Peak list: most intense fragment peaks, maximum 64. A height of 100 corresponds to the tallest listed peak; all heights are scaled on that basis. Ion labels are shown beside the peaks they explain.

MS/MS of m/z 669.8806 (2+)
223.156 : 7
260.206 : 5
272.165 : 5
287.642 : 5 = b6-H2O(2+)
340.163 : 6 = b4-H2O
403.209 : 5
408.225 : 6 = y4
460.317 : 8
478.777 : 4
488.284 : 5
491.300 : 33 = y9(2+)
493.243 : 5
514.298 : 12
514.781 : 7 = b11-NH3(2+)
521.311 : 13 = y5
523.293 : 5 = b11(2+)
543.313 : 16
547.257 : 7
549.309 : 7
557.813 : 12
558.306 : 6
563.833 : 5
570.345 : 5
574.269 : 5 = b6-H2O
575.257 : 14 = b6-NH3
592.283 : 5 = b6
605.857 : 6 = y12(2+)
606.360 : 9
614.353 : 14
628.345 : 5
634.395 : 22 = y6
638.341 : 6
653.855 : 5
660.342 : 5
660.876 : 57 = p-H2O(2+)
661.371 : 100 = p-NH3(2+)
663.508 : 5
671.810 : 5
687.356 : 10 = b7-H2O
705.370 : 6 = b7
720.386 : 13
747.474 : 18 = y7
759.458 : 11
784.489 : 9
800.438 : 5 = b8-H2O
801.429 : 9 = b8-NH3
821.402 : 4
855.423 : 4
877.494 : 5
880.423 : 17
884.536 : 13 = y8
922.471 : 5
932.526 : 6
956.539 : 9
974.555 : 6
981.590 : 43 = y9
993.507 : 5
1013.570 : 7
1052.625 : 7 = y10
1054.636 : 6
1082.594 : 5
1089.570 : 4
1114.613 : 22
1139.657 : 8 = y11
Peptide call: QASAPHLILGGFK
ID confidence: confident, 99%
Next best: nothing close
PTMs: none
Formula: C62H99N17O16
Theoretical neutral mass: 1337.7456 Da
Backbone bonds with an ion: 10 of 12
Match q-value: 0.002
Residues whose order the peaks leave open: F12-K13

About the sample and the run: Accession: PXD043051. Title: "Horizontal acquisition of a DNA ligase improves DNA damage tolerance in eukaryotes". The sample was taken from Adineta vaga. Conditions of this sample: material: whole animal soluble protein extract. Protease: trypsin. These spectra were measured on timsTOF Pro.